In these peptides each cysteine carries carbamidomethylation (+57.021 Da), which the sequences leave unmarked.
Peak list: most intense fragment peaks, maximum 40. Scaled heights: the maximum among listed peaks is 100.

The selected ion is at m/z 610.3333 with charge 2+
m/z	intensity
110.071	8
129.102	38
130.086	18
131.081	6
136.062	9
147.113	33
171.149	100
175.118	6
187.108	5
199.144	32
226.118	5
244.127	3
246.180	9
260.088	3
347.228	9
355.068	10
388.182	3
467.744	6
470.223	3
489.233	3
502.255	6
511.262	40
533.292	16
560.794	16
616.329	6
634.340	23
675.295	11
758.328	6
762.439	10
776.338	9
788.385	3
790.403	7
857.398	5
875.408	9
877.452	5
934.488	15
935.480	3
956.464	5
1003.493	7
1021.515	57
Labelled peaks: 129.102 y1-H2O+, 130.086 y1-NH3+, 147.113 y1+, 171.149 a2+, 187.108 int. VS, 199.144 b2+, 244.127 int. DK, 246.180 y2+, 260.088 int. SGD, 347.228 y3+, 388.182 int. SGDK, 467.744 y9++, 502.255 y10-H2O++, 511.262 y10++, 533.292 y5+, 560.794 y11++, 616.329 y6-H2O+, 634.340 y6+, 762.439 y7+, 877.452 y8+, 934.488 y9+, 956.464 b10-H2O+, 1003.493 y10-H2O+, 1021.515 y10+
Ranking: {"VVSGDKTGETVK": 0.99}
Molecular formula: C51H90N14O20
Bonds covered: 10 of 11
From protein: Dihydrolipoyl dehydrogenase (NCU02407, Q7S477)

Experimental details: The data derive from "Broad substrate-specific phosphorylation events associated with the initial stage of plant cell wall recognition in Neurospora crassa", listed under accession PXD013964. Sample: Neurospora crassa. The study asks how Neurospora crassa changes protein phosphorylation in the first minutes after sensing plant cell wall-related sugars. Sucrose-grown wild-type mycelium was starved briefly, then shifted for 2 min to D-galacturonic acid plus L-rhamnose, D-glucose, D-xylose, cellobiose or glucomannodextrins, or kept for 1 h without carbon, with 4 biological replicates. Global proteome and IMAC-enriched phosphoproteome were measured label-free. Experimental condition: strain: FGSC 2489; genotype: wild type; medium: Vogel's salts, pre-grown on 2% sucrose; treatment: glucomannodextrins; dose: 2 mM; time: 2 minute. For digestion, trypsin was used. Acquisition instrument: Q Exactive.